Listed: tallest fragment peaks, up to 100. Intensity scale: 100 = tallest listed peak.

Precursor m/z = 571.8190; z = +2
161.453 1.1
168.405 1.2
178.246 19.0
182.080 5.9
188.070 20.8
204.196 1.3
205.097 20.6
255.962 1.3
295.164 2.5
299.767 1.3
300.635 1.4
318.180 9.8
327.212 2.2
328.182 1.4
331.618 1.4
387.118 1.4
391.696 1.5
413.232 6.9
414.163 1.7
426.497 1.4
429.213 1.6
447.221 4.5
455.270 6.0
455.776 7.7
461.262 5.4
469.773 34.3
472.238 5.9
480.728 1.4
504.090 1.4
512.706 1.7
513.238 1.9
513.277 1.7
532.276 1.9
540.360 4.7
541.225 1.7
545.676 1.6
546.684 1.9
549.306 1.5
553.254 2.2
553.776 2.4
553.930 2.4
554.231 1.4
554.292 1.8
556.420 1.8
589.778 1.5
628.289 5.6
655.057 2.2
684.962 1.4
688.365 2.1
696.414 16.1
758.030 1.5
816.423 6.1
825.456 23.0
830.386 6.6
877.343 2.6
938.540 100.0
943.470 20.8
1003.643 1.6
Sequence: RAVQLQELW (confidence 99%)
PTMs: none | Precursor error: -0.8 ppm | Intensity explained: 61% | Backbone bonds with an ion: 5 of 8 | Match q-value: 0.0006 | Source protein: Proteasome activator complex subunit 4 (PSME4, Q14997) | Neutral mass: 1141.623 Da
Marked peaks: 205.10 = y1+, 318.18 = y2+, 447.22 = y3+, 688.37 = y5+, 816.42 = y6+, 327.21 = b3+, 455.27 = b4+, 696.41 = b6+, 825.46 = b7+, 413.23 = b7++, 938.54 = b8+, 469.77 = b8++, 429.21 = y3-H2O+, 461.26 = b8-NH3++

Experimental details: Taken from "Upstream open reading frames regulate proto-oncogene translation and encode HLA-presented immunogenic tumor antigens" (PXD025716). The sample analysed here came from Homo sapiens. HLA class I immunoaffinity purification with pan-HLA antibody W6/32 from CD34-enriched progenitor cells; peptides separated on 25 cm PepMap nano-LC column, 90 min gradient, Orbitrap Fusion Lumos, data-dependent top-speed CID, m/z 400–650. The samples were not digested with a protease. The method of fragmentation was CID.